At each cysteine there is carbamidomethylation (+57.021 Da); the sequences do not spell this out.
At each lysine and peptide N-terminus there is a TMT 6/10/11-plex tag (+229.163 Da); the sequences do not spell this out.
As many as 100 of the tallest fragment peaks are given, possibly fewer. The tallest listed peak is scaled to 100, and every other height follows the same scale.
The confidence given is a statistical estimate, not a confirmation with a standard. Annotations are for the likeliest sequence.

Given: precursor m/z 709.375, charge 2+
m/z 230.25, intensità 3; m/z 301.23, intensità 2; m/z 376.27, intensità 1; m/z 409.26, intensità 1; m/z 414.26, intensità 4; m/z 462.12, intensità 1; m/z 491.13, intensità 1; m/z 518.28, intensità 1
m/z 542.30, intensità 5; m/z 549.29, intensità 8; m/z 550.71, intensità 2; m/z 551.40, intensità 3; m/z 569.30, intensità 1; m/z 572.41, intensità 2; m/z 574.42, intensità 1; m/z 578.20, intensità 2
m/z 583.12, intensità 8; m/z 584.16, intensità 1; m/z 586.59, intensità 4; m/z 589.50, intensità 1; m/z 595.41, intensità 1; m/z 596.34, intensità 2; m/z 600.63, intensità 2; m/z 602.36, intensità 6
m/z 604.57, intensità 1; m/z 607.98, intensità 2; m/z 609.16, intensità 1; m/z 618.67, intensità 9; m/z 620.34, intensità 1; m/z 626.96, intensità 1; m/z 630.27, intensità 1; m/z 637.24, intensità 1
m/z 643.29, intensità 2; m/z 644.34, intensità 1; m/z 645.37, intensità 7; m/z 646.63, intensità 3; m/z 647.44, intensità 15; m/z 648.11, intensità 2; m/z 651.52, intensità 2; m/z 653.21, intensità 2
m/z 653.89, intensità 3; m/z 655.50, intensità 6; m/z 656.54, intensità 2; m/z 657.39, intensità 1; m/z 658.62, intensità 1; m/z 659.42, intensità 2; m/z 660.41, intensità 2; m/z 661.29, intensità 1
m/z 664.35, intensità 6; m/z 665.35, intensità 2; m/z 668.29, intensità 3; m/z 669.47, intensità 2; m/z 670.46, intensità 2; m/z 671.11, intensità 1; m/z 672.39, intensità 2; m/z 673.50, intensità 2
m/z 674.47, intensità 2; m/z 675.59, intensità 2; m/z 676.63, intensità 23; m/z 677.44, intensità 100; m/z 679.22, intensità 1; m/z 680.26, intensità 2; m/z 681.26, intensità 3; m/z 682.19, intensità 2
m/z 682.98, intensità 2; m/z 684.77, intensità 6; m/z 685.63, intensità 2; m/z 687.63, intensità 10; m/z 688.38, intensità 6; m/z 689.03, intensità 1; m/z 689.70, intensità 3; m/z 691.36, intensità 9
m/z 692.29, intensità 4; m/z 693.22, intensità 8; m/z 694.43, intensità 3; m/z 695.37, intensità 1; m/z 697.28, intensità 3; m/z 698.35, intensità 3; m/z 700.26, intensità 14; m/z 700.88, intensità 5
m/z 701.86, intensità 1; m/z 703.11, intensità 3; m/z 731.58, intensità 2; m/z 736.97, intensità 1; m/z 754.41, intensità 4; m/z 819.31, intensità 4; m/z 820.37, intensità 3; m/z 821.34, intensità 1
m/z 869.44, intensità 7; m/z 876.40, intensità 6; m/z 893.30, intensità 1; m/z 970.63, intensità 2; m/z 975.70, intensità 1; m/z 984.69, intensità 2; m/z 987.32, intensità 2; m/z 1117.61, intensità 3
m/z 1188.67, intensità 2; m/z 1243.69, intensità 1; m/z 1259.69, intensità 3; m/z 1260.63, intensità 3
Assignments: 549.29: y5 | 664.35: y6 +D | 876.40: y8 +PD | 1117.61: y10 +LQ | 414.26: b2 +AL | 542.30: b3 +Q | 754.41: b5 +PD | 869.44: b6 +D | 700.26: p-H2O++ | 665.35: y6 isotope
ID: ALQPDDSTVSR, 99%
Modifications: only the fixed ones
Molecular formula: C56[13C]4H101N16[15N]O22
Bond coverage: 5 of 10
Protein match: HEAT repeat-containing protein 6 (Heatr6, A1EC95)
Protein positions: 110-120
Species: Rattus norvegicus
Measured neutral mass: 1416.735 Da

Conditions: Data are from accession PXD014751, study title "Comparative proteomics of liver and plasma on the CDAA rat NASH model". The sample was sourced from Rattus norvegicus. Experimental condition: strain: Han Wistar (RjHan:WI); time: 12 weeks on diet; diet: CDAA and CSAA animals mixed in one TMT plex. The peptides come from proteins digested with trypsin. Instrument = Orbitrap Fusion Lumos; fragmentation = CID. Expect fragment mass errors of up to 0.5 m/z.